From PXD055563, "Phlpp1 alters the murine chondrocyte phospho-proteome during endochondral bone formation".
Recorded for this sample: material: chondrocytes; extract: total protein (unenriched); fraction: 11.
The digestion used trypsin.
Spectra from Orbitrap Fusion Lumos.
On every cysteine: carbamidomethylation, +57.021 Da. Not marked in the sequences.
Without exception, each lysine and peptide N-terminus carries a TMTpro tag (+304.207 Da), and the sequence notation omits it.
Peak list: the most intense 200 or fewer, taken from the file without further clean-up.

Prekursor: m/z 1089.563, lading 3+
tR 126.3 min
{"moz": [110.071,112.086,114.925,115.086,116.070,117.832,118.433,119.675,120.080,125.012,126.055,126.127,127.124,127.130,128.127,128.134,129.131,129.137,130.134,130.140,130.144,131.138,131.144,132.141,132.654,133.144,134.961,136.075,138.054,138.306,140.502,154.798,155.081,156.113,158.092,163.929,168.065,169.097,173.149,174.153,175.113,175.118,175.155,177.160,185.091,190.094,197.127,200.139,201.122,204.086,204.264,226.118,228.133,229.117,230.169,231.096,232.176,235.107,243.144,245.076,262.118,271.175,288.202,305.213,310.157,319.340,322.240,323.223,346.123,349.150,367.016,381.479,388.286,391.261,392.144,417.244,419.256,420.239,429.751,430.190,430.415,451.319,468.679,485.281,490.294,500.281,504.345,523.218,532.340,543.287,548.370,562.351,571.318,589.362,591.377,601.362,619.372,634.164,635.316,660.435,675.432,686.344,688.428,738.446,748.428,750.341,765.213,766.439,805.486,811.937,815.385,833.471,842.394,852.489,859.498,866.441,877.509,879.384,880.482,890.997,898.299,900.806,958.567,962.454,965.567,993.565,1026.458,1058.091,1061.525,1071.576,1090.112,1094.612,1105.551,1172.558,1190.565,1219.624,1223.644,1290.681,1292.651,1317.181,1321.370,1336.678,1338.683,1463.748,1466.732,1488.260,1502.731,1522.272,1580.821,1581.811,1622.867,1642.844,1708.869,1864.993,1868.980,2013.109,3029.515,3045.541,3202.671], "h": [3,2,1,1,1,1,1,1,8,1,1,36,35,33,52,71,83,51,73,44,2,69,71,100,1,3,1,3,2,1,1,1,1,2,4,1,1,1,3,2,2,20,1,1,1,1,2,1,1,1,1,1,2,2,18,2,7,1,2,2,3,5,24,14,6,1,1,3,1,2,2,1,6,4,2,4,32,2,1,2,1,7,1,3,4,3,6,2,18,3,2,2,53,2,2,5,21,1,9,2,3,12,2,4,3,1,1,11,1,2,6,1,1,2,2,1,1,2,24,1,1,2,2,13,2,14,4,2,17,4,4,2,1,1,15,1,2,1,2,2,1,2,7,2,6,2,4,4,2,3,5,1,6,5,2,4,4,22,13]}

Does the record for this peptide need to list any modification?
Yes. The peptide carries the following: oxidation on M19.

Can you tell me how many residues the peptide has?
The peptide has 22 residues.

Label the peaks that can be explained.
immonium R-NH3 (112.086), immonium F (120.080), reporter ion (126.127), reporter ion (127.124), reporter ion (127.130), reporter ion (128.127), reporter ion (128.134), reporter ion (129.131), reporter ion (129.137), reporter ion (130.134), reporter ion (130.140), reporter ion (130.144), reporter ion (131.138), reporter ion (131.144), reporter ion (132.141), reporter ion (133.144), y1-NH3 (158.092), y1 (175.118), internal-NI-CO (200.139), internal-LS (201.122), internal-NI (228.133), internal-EV (229.117), internal-TE (231.096), internal-SF (235.107), internal-ED (245.076), internal-FN (262.118), y2-NH3 (271.175), y2 (288.202), cleaved tag (305.213), internal-TED (346.123), internal-SFN (349.150), a1 (391.261), internal-FED (392.144), y3 (417.244), b1 (419.256), y4-CH4SO (500.281), a2 (504.345), b2 (532.340), internal-KE (562.351), y5-CH4SO (571.318), a3 (591.377), b3-H2O (601.362), b3 (619.372), y5 (635.316), internal-ELK (675.432), y6-CH4SO (686.344), a4 (738.446), b4-H2O (748.428), y6 (750.341), b4 (766.439), y7-CH4SO (815.385), a5 (852.489), y7 (879.384), b5 (880.482), y8-CH4SO (962.454), a6 (965.567), b6 (993.565), y8 (1026.458), y9-CH4SO (1061.525), b13++ (1071.576), b7 (1094.612), y10-CH4SO (1190.565), b8 (1223.644), b9 (1338.683), b11 (1580.821), b11 isotope (1581.811), y11-CH4SO (1622.867), y13-CH4SO (1864.993), b12 (2013.109)

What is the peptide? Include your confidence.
{"NLSFNITEDELKEVFEDAM[Oxidation]EIR": "99%"}

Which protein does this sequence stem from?
Nucleolin (Ncl, P09405), residues 401 to 422.